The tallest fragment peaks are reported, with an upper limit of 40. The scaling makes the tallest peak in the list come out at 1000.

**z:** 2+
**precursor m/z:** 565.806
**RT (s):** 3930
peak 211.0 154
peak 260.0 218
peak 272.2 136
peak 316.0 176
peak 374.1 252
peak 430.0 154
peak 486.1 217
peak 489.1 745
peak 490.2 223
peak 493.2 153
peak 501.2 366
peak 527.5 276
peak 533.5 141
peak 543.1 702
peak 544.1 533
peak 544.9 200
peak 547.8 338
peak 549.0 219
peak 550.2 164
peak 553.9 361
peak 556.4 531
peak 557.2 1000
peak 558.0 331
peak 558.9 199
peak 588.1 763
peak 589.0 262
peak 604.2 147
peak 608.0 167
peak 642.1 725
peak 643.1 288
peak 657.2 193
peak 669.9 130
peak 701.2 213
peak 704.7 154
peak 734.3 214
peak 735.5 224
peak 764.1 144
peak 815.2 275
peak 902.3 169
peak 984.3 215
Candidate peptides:
* DEAINVAASLK (85%)
Measured neutral mass: 1129.597 Da
Order taken from the database: D1-A3, I4-N5, A7-S9
Fragment assignments: [(588.1, "y6"), (489.1, "y5"), (642.1, "b6"), (543.1, "b5"), (556.4, "p-H2O²⁺"), (643.1, "b6 isotope"), (815.2, "y8"), (589.0, "y6 isotope"), (490.2, "y5 isotope"), (260.0, "y2"), (984.3, "b10"), (316.0, "b3")]

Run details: Cleaved with trypsin. These are CID spectra. Low-resolution MS/MS; allow 0.5 m/z on fragment masses.